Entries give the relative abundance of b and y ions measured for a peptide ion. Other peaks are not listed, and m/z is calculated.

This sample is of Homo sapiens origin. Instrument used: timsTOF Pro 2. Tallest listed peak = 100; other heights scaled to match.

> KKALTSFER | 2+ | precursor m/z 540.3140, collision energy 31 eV
441.318	20	b4
451.230	9	y3
538.262	9	y4
542.366	29	b5
639.310	60	y5
752.394	93	y6
823.431	100	y7
951.526	39	y8

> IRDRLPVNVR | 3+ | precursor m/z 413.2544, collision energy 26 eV
271.164	52	b4 2+
292.679	46	y5 2+
376.232	50	b6 2+
385.219	66	b3
388.230	89	y3
427.272	6	y7 2+
482.788	71	b8 2+
484.785	39	y8 2+
487.299	38	y4
532.322	19	b9 2+
541.320	24	b4
584.352	100	y5
697.436	31	y6
1063.637	18	b9

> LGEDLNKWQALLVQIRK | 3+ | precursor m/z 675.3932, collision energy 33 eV
303.214	48	y2
322.216	71	y5 2+
378.758	44	y6 2+
415.182	38	b4
416.298	12	y3
435.300	29	y7 2+
470.819	36	y8 2+
528.266	41	b5
534.848	26	y9 2+
542.775	20	b9 2+
544.357	100	y4
578.293	19	b10 2+
627.888	23	y10 2+
634.835	45	b11 2+
642.309	18	b6
643.425	72	y5
691.377	17	b12 2+
691.935	43	y11 2+
748.957	9	y12 2+
756.509	65	y6
770.404	9	b7
863.012	35	y14 2+
869.593	35	y7
927.533	33	y15 2+
939.533	50	b16 2+
940.630	37	y8
956.044	10	y16 2+
956.484	12	b8
1068.689	25	y9
1084.542	27	b9
1155.579	8	b10
1254.768	52	y10
1496.906	8	y12

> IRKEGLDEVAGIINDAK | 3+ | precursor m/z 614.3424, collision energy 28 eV
349.221	36	b6 2+
398.287	72	b3
406.735	73	b7 2+
447.220	41	y4
450.761	89	y9 2+
471.256	15	b8 2+
520.790	55	b9 2+
556.309	100	b10 2+
560.304	26	y5
584.820	41	b11 2+
641.362	66	b12 2+
673.388	31	y6
697.436	66	b6
730.409	75	y7
801.446	35	y8
812.462	14	b7
900.515	59	y9
941.505	25	b8
1144.584	27	y11
1168.632	13	b11
1281.716	13	b12

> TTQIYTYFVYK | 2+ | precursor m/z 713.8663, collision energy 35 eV
310.176	70	y2
409.245	16	y3
444.245	100	b4
556.313	70	y4
719.376	48	y5
820.424	16	y6
983.487	54	y7
1096.571	16	y8
1224.630	33	y9

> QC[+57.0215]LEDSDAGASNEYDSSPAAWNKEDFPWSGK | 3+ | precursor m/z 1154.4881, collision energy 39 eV
402.181	53	b3
531.223	39	b4
547.269	31	y9 2+
574.298	55	y5
646.250	45	b5
697.330	32	y11 2+
732.849	65	y12 2+
733.282	34	b6
919.346	14	b8
961.439	31	y17 2+
1042.971	15	y18 2+
1047.405	39	b10
1107.492	57	y19 2+
1164.514	35	y20 2+
1208.030	86	y21 2+
1243.548	14	y22 2+
1272.059	14	y23 2+
1307.578	14	y24 2+
1365.091	36	y25 2+
1371.049	46	b25 2+
1408.607	100	y26 2+
1444.583	59	b26 2+
1466.121	14	y27 2+
1530.642	88	y28 2+

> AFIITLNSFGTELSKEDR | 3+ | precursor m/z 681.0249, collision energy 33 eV
219.113	64	b2
290.146	14	y2
332.197	68	b3
374.203	73	y6 2+
517.759	51	y9 2+
546.329	14	b5
547.283	45	y4
634.315	100	y5
634.810	16	y11 2+
691.831	78	y12 2+
747.400	16	y6
748.373	74	y13 2+
798.897	51	y14 2+
855.439	66	y15 2+
876.442	39	y7
876.464	69	b16 2+
911.981	53	y16 2+
977.490	14	y8
1034.511	31	y9
1181.580	34	y10
1268.612	14	y11
1382.655	76	y12
1495.739	30	y13